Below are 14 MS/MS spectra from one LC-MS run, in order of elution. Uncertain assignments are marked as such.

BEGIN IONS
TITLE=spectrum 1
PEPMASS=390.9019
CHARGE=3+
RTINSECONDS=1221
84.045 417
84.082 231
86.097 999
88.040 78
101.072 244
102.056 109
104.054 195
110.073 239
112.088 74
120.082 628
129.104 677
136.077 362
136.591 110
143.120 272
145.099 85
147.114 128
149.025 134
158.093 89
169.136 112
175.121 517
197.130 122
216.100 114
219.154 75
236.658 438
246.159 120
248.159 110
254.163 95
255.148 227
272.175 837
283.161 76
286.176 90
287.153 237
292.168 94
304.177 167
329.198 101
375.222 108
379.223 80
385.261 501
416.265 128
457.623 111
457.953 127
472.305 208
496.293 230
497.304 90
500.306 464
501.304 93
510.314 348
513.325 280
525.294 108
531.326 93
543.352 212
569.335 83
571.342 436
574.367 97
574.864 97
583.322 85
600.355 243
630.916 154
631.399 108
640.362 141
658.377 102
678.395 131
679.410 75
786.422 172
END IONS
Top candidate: FRPVASQLPR
Match confidence: 99%
Cleavages seen: 7 of 9; Protein: Prohibitin 1 (PHB1, P35232); Organism: Homo sapiens
Fragment ions: 175.121 y1+; 272.175 y2+; 136.591 y2++; 385.261 y3+; 513.325 y4+; 600.355 y5+; 304.177 b2+; 500.306 b4+; 571.342 b5+; 286.176 b5++; 658.377 b6+; 158.093 y1-NH3+; 254.163 y2-H2O+; 255.148 y2-NH3+; 496.293 y4-NH3+; 583.322 y5-NH3+; 292.168 y5-NH3++; 287.153 b2-NH3+; 640.362 b6-H2O+; 472.305 a4+; 169.136 int PV-CO; 197.130 int PV; 216.100 int SQ; 84.045 Q-NH3 immonium; 86.097 L/I immonium; 101.072 Q immonium; 112.088 R-NH3 immonium; 120.082 F immonium

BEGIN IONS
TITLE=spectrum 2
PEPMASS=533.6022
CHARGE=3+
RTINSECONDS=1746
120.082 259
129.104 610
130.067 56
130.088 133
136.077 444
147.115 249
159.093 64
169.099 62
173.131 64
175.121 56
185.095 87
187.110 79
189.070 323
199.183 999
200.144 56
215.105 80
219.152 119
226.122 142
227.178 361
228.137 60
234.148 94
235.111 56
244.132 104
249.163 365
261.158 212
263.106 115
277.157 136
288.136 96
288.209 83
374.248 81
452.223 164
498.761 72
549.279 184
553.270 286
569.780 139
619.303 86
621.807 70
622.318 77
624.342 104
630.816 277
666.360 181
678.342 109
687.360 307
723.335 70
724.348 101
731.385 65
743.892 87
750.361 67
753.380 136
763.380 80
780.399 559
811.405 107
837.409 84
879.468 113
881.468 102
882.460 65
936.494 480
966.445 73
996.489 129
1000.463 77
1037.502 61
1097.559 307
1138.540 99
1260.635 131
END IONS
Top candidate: VDFVTADKFDENAK
Match confidence: 90%
Cleavages seen: 8 of 13; Protein: Phosphoglycerate kinase 1 (PGK1, P00558); Organism: Homo sapiens
Fragment ions: 147.115 y1+; 723.335 y6+; 966.445 y8+; 1037.502 y9+; 619.303 y11++; 750.361 y13++; 215.105 b2+; 1138.540 b10+; 569.780 b10++; 129.104 y1-H2O+; 130.088 y1-NH3+; 187.110 a2+; 120.082 F immonium

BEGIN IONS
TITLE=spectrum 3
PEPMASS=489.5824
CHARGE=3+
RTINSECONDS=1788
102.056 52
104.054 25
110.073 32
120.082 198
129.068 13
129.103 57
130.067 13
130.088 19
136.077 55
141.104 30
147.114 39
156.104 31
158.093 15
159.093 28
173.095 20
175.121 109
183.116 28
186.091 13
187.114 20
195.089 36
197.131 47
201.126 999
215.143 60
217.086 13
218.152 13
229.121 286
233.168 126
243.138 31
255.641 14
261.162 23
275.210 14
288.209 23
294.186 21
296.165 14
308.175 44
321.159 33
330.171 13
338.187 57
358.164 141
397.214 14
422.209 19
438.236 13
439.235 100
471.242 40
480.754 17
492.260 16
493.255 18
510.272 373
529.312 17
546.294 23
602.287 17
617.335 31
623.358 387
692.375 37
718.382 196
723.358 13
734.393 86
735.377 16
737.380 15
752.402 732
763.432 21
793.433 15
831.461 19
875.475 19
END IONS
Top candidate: GHLYMQNSELFK
Match confidence: 80%
Fragment ions: 147.114 y1+; 294.186 y2+; 623.358 y5+; 737.380 y6+; 195.089 b2+; 308.175 b3+; 471.242 b4+; 602.287 b5+; 129.103 y1-H2O+; 130.088 y1-NH3+; 102.056 E immonium; 104.054 M immonium; 110.073 H immonium; 120.082 F immonium; 136.077 Y immonium

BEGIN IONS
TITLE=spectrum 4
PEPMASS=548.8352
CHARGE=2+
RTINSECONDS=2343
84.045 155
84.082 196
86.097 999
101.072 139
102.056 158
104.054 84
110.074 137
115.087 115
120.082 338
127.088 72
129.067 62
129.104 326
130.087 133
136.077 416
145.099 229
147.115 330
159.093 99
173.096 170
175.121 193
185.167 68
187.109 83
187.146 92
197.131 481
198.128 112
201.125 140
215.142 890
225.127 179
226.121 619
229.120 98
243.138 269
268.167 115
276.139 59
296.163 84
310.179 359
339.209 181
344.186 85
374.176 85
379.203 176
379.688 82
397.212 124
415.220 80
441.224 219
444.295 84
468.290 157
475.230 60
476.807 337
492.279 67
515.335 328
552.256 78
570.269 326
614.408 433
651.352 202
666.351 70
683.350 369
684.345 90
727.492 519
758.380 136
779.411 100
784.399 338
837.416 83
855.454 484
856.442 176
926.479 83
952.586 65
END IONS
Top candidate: GSPQLVAAVVR
Match confidence: 99%
Cleavages seen: 6 of 10; Protein: Junction plakoglobin (JUP, P14923); Organism: Homo sapiens
Fragment ions: 175.121 y1+; 444.295 y4+; 515.335 y5+; 614.408 y6+; 727.492 y7+; 476.807 y9++; 468.290 y9-NH3++; 339.209 int PQL; 84.045 Q-NH3 immonium; 86.097 L/I immonium; 101.072 Q immonium

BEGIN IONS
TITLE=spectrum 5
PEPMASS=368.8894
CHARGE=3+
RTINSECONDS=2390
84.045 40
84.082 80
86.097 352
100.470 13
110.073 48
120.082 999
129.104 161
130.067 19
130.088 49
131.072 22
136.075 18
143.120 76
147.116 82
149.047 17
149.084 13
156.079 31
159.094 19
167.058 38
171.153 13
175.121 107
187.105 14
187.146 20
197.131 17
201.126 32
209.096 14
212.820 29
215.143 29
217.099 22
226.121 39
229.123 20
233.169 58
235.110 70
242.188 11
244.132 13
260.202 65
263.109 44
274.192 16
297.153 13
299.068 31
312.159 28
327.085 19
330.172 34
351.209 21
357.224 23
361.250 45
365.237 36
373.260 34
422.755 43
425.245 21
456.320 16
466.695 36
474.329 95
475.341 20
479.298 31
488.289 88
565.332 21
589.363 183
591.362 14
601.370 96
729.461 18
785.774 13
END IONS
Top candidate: FLDKLDVVR
Match confidence: 99%
Cleavages seen: 8 of 8; Protein: 26S proteasome non-ATPase regulatory subunit 3 (PSMD3, O43242); Organism: Homo sapiens
Fragment ions: 175.121 y1+; 274.192 y2+; 373.260 y3+; 488.289 y4+; 601.370 y5+; 729.461 y6+; 365.237 y6++; 422.755 y7++; 479.298 y8++; 244.132 b4-NH3++; 233.169 a2+; 201.126 int LD-CO; 229.123 int LD; 242.188 int KL; 84.082 K-NH3 immonium; 86.097 L/I immonium; 120.082 F immonium

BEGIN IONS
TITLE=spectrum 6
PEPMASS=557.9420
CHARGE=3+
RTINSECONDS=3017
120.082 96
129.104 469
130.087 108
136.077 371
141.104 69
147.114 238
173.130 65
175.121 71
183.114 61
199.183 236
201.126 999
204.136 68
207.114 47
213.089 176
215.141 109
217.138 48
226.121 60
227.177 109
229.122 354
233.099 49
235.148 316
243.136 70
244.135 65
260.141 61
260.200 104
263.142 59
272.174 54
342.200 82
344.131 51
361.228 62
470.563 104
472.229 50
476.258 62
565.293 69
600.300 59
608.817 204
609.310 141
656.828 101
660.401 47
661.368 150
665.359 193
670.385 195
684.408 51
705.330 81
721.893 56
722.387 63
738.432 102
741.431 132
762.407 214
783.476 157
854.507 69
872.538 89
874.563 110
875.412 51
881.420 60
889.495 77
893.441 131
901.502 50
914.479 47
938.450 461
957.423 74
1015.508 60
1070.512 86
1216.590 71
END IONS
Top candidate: no peptide assigned

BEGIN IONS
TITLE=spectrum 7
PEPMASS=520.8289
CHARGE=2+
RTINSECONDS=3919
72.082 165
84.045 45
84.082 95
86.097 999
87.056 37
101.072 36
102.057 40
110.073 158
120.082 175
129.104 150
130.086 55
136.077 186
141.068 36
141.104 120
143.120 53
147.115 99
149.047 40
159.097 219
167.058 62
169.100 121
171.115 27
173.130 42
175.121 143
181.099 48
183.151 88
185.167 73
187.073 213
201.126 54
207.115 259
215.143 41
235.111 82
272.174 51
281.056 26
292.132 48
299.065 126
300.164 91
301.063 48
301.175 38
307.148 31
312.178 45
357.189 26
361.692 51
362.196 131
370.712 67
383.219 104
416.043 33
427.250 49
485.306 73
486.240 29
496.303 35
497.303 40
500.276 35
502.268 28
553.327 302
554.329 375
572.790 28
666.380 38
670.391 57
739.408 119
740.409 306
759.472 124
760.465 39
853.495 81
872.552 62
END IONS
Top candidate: APISDIIAIK
Match confidence: 65%
Fragment ions: 147.115 y1+; 759.472 y7+; 872.552 y8+; 485.306 y9++; 169.100 b2+; 129.104 y1-H2O+; 130.086 y1-NH3+; 141.104 a2+; 84.082 K-NH3 immonium; 86.097 L/I immonium

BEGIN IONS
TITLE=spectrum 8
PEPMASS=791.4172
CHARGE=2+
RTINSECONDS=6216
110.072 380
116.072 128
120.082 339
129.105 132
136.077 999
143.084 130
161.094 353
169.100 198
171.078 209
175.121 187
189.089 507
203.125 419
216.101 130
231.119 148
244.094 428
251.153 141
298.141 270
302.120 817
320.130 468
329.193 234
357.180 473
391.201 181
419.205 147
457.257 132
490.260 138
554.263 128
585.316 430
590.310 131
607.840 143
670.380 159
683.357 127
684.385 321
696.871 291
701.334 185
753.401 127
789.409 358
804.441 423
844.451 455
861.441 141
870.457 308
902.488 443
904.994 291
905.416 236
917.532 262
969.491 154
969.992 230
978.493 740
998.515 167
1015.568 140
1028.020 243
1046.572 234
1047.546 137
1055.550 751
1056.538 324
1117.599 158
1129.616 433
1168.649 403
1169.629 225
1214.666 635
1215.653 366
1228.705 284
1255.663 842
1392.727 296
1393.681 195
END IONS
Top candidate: GFYPAEITLTWQR
Match confidence: 95%
Cleavages seen: 7 of 12
Fragment ions: 175.121 y1+; 590.310 y4+; 804.441 y6+; 917.532 y7+; 1046.572 y8+; 1117.599 y9+; 1214.666 y10+; 607.840 y10++; 120.082 F immonium; 136.077 Y immonium

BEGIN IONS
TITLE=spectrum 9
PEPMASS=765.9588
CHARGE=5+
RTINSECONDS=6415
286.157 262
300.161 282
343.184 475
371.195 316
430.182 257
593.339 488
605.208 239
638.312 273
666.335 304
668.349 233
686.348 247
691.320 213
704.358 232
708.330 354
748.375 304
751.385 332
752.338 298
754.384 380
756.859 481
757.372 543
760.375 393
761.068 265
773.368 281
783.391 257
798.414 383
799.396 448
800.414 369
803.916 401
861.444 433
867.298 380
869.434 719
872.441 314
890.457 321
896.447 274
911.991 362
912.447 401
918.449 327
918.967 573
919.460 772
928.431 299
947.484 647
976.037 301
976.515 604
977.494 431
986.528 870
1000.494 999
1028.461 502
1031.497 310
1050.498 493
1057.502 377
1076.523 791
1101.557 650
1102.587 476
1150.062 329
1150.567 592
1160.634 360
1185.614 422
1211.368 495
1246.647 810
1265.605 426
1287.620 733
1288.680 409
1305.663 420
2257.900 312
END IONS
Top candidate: HFC(cam)C(cam)FDC(cam)DSILAGEIYVMVNDKPVC(cam)KPC(cam)YVK selected as M+1
Match confidence: 90%
Cleavages seen: 11 of 30; Protein: Testin (TES, Q9UGI8); Organism: Homo sapiens
Fragment ions: 666.335 y5+; 1150.567 y9+; 754.384 y12++; 803.916 y13++; 869.434 y14++; 918.967 y15++; 1000.494 y16++; 1150.062 y19++; 1185.614 y20++; 605.208 b4+; 867.298 b6+; 1211.368 b9-H2O+

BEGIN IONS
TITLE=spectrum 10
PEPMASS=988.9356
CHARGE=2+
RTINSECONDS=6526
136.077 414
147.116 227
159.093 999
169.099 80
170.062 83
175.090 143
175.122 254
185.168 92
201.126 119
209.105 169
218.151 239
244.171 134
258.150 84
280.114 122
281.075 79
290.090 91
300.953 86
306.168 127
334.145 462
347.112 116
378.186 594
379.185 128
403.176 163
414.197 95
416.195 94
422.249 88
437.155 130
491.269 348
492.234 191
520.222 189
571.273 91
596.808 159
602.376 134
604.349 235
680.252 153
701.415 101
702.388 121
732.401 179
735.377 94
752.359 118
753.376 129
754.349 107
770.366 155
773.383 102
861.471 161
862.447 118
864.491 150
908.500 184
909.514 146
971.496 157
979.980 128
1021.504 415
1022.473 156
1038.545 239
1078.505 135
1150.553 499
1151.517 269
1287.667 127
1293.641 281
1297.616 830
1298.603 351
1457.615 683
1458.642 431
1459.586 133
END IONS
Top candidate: ADFWC(cam)FEC(cam)EQLLC(cam)AK
Match confidence: 99%
Cleavages seen: 11 of 14; Protein: Protein PML (PML, P29590); Organism: Homo sapiens
Fragment ions: 147.116 y1+; 218.151 y2+; 378.186 y3+; 491.269 y4+; 604.349 y5+; 732.401 y6+; 861.471 y7+; 1021.504 y8+; 1297.616 y10+; 1457.615 y11+; 334.145 b3+; 520.222 b4+; 680.252 b5+; 201.126 y2-NH3+; 437.155 int C(cam)FE; 159.093 W immonium

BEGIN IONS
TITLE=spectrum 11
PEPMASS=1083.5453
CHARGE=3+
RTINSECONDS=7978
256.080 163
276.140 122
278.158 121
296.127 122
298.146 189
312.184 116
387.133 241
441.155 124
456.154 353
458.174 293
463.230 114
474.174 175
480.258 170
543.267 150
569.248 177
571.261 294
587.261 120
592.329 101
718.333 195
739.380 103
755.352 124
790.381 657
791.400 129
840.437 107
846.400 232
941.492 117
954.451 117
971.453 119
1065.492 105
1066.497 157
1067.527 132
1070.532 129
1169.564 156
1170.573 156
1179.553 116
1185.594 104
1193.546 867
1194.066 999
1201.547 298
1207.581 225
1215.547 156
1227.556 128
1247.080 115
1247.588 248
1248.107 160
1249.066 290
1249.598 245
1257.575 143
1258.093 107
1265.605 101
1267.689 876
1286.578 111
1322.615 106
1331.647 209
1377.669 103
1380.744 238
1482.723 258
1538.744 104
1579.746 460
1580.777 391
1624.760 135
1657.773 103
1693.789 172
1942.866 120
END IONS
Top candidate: LC(cam)PPVSGQAAM(ox)DIVVNPPVAGEESFEQFSR selected as M+1
Match confidence: 55%
Fragment ions: 1215.547 y10+; 1286.578 y11+; 1482.723 y13+; 1579.746 y14+; 790.381 y14++; 1693.789 y15+; 1169.564 y21++; 1179.553 b12-CH4SO+

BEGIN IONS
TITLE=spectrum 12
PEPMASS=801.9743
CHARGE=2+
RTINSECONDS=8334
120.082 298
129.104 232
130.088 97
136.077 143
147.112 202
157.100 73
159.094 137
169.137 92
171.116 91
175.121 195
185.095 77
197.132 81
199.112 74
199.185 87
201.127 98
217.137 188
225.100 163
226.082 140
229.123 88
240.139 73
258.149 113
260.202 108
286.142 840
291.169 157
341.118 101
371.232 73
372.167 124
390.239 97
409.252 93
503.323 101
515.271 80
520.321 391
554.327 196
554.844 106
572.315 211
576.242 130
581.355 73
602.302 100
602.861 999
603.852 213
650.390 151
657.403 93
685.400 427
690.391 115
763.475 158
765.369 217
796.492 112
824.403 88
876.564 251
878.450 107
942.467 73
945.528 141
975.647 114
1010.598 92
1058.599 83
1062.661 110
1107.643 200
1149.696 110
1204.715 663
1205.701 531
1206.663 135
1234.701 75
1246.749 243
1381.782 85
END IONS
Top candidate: GDLLPPTIYIPYLK
Match confidence: 85%
Cleavages seen: 7 of 13; Protein: Nuclear pore complex protein Nup205 (NUP205, Q92621); Organism: Homo sapiens
Fragment ions: 147.112 y1+; 260.202 y2+; 520.321 y4+; 1010.598 y8+; 1107.643 y9+; 554.327 y9++; 1204.715 y10+; 602.861 y10++; 286.142 b3+; 129.104 y1-H2O+; 130.088 y1-NH3+; 650.390 y11-H2O++; 258.149 a3+; 390.239 int IYI; 572.315 int PPTIY; 685.400 int PPTIYI; 136.077 Y immonium

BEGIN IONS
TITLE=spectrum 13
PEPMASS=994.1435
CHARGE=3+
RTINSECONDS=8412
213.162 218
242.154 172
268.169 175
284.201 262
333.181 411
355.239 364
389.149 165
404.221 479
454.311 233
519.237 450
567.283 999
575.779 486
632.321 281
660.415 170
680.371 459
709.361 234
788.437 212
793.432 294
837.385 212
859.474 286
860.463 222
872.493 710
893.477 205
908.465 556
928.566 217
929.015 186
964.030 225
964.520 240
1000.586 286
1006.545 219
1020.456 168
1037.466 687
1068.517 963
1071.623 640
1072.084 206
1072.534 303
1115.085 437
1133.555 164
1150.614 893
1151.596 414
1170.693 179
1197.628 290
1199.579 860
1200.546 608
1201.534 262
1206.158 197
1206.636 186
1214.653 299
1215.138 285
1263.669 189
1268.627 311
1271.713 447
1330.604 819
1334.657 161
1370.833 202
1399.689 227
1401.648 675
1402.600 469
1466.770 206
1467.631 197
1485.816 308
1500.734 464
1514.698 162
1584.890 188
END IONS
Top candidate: VIAAVNGYAFGGGC(cam)ELAMMC(cam)DIIYAGEK
Match confidence: 99%
Cleavages seen: 17 of 27; Protein: Enoyl-CoA hydratase, mitochondrial (ECHS1, P30084); Organism: Homo sapiens
Fragment ions: 333.181 y3+; 404.221 y4+; 567.283 y5+; 680.371 y6+; 908.465 y8+; 1068.517 y9+; 1199.579 y10+; 1330.604 y11+; 1401.648 y12+; 1514.698 y13+; 213.162 b2+; 284.201 b3+; 355.239 b4+; 454.311 b5+; 788.437 b8+; 859.474 b9+; 1006.545 b10+; 242.154 int AAV

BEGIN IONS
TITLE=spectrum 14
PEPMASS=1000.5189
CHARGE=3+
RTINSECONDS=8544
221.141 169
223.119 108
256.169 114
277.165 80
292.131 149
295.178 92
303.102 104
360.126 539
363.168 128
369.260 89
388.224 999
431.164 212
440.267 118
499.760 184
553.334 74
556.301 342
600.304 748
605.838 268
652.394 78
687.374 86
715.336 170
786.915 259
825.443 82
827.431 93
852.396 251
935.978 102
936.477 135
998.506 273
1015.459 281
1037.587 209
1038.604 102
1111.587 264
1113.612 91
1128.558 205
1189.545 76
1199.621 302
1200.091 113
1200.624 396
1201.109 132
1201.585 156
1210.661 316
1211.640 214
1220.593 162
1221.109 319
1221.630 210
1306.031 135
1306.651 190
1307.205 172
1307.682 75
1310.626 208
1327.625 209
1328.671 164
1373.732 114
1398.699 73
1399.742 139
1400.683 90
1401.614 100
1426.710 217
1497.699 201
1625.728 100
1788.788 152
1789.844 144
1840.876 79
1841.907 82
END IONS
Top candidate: MEGAK(carb)PTLQLVYQAVQALYHDPDPSGK
Match confidence: 20%
Also possible: (carb)-MEGAKPTLQLVYQAVQALYHDPDPSGK (prob. 10%)
Localization is not certain.
Fragment ions (best match): 388.224 y4+; 600.304 y6+; 715.336 y7+; 852.396 y8+; 1015.459 y9+; 1128.558 y10+; 1327.625 y12+; 1426.710 y13+; 1211.640 b11+; 936.477 b17++; 1200.624 b21++; 1306.651 b23++; 1398.699 b25++; 1310.626 y12-NH3+; 935.978 y17-NH3++; 363.168 int YQA

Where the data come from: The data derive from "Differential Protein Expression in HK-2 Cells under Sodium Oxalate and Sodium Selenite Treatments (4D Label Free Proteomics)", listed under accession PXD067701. The sample originates from Homo sapiens. Protein digestion was performed with trypsin. Spectra were recorded on Q Exactive using HCD fragmentation.